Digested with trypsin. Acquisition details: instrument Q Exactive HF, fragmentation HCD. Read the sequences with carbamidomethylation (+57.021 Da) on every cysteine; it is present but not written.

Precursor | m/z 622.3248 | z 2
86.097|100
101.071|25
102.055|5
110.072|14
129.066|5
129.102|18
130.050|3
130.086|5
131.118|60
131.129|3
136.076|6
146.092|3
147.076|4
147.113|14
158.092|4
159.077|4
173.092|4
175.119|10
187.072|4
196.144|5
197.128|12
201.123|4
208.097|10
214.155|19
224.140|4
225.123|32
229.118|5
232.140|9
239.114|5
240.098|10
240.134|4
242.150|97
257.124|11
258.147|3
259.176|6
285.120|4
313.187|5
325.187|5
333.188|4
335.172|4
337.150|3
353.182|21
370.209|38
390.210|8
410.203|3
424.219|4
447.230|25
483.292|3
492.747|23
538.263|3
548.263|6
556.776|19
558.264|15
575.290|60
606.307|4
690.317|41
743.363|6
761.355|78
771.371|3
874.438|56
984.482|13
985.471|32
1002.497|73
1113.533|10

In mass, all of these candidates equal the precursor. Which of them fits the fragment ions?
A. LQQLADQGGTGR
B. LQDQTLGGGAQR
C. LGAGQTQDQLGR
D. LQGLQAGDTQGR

The answer is LQQLADQGGTGR, option A. Matched b and y ions stand at 13 for A, 3 for B, 5 for C and 4 for D.

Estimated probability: 99%
Identified fragments: {"175.12": "y1", "232.14": "y2", "333.19": "y3", "390.21": "y4", "447.23": "y5", "575.29": "y6", "690.32": "y7", "761.36": "y8", "874.44": "y9", "1002.50": "y10", "242.15": "b2", "370.21": "b3", "483.29": "b4", "158.09": "y1-NH3", "558.26": "y6-NH3", "337.15": "y7-NH3(2+)", "984.48": "y10-H2O", "985.47": "y10-NH3", "492.75": "y10-H2O(2+)", "1113.53": "y11-NH3", "556.78": "y11-H2O(2+)", "224.14": "b2-H2O", "225.12": "b2-NH3", "353.18": "b3-NH3", "214.16": "a2", "159.08": "internal GT", "187.07": "internal AD", "257.12": "internal QQ", "313.19": "internal QLA", "86.10": "imm(L/I)", "101.07": "imm(Q)"}